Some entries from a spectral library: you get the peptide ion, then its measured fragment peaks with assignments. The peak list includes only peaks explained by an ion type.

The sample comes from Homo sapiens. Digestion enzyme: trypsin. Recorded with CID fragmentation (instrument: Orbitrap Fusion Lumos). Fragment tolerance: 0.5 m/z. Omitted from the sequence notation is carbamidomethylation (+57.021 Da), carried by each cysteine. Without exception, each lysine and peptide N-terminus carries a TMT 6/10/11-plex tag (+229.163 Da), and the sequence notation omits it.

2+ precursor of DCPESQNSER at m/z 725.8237
304.24 : 2 (y2),
345.27 : 24 (b1),
477.35 : 10 (a2),
505.27 : 27 (y4 or b2),
553.84 : 2 (y9²⁺),
574.30 : 2 (a3),
602.28 : 3 (b3),
703.43 : 19 (a4),
717.27 : 100 (parent-H2O²⁺),
720.36 : 22 (y6),
731.44 : 13 (b4),
818.33 : 8 (b5),
819.35 : 2 (b5 iso1),
946.49 : 50 (y8),
947.57 : 5 (y8 iso1),
1043.42 : 2 (b7-NH3),
1060.51 : 13 (b7),
1061.60 : 3 (b7 iso1),
1089.48 : 2 (y9-NH3),
1106.55 : 46 (y9),
1107.54 : 4 (y9 iso1),
1147.61 : 7 (b8),
1248.58 : 3 (a9),
1258.48 : 3 (b9-H2O),
1259.44 : 2 (b9-H2O iso1),
1276.55 : 30 (b9),
1277.55 : 4 (b9 iso1)
Probability: 0.99

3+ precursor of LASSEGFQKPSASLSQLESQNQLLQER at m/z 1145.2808
414.43 : 19 (b2),
704.27 : 77 (b9²⁺),
717.45 : 25 (b5),
875.31 : 28 (b13²⁺),
922.84 : 53 (y16²⁺),
1014.93 : 14 (y18²⁺),
1039.35 : 27 (b16²⁺),
1049.64 : 30 (b8),
1096.08 : 12 (b17²⁺),
1115.59 : 81 (y9),
1116.64 : 61 (y9 iso1),
1160.46 : 28 (b18²⁺),
1244.72 : 31 (y10),
1257.61 : 30 (y20²⁺),
1268.02 : 20 (b20²⁺),
1357.89 : 33 (y11),
1358.78 : 32 (y11 iso1),
1485.93 : 20 (y12 or b10-H2O),
1486.90 : 22 (b10-NH3),
1501.89 : 13 (b24²⁺ or y25-H2O²⁺),
1546.74 : 100 (y26²⁺),
1572.79 : 36 (y13),
1573.74 : 30 (y13 iso1)
Probability: 0.99

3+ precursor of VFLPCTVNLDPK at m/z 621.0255
376.35 : 17 (y1),
377.36 : 5 (y1 iso1),
465.48 : 8 (b6-H2O²⁺),
473.38 : 54 (y2),
508.35 : 8 (y7²⁺),
515.09 : 33 (b7-H2O²⁺),
572.05 : 12 (b8-H2O²⁺),
588.40 : 48 (y3),
615.12 : 20 (parent-H2O³⁺),
637.68 : 100 (b9²⁺),
695.16 : 19 (b10²⁺),
701.51 : 7 (y4),
743.66 : 17 (b11²⁺),
815.55 : 14 (y5),
1046.56 : 9 (b7)
Probability: 0.99